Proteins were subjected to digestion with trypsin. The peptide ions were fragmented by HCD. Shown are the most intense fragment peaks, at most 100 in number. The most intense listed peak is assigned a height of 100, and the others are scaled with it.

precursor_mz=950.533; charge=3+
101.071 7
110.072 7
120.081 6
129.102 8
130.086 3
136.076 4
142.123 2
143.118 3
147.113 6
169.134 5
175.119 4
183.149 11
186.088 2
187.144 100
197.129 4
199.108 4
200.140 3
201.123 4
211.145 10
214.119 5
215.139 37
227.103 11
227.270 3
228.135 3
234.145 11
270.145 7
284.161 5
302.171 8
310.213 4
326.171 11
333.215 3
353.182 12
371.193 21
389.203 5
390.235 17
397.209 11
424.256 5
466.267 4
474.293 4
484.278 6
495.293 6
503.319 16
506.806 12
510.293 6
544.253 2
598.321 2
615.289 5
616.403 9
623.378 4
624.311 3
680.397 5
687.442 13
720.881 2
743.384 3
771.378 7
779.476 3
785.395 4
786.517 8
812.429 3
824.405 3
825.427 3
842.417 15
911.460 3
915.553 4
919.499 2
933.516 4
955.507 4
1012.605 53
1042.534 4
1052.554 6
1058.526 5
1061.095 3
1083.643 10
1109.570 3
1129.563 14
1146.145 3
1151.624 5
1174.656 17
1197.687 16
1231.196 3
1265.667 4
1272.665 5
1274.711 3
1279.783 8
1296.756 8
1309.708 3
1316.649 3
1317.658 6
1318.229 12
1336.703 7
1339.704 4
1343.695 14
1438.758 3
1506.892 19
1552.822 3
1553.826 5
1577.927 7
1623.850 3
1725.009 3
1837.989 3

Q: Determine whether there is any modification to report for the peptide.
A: Modifications to report: none.

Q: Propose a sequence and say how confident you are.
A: TISSIGGLGTTHFAPIVNAPEVAILGVSK (99%)

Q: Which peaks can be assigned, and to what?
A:
147.113	y1
234.145	y2
333.215	y3
390.235	y4
503.319	y5
616.403	y6
687.442	y7
786.517	y8
915.553	y9
1012.605	y10
506.806	y10²⁺
1083.643	y11
1197.687	y12
1296.756	y13
1506.892	y15
1577.927	y16
1725.009	y17
1061.095	y21²⁺
1146.145	y23²⁺
1174.656	y24²⁺
1231.196	y25²⁺
1274.711	y26²⁺
1318.229	y27²⁺
215.139	b2
302.171	b3
389.203	b4
1272.665	b13
1343.695	b14
720.881	b15²⁺
1553.826	b16
1837.989	b19
919.499	b19²⁺
129.102	y1-H2O
130.086	y1-NH3
1309.708	y27-NH3²⁺
197.129	b2-H2O
284.161	b3-H2O
371.193	b4-H2O
484.278	b5-H2O
598.321	b7-H2O
187.144	a2
183.149	int. PI-CO
186.088	int. NA
199.108	int. PE-CO
201.123	int. IS
211.145	int. PI
214.119	int. VN
227.103	int. PE
228.135	int. IGG
310.213	int. PIV
326.171	int. PEV
397.209	int. APEV
424.256	int. PIVN
495.293	int. PIVNA
510.293	int. PEVAI
623.378	int. PEVAIL
110.072	imm. H
120.081	imm. F

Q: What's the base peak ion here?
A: The ion a2 accounts for m/z 187.144: the first 2 residues (TI), charge 1+, minus CO.

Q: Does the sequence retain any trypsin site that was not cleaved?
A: No.

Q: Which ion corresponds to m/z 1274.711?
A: Identity of m/z 1274.711: y26²⁺ - the last 26 residues (SIGGLGTTHFAPIVNAPEVAILGVSK), charge 2+.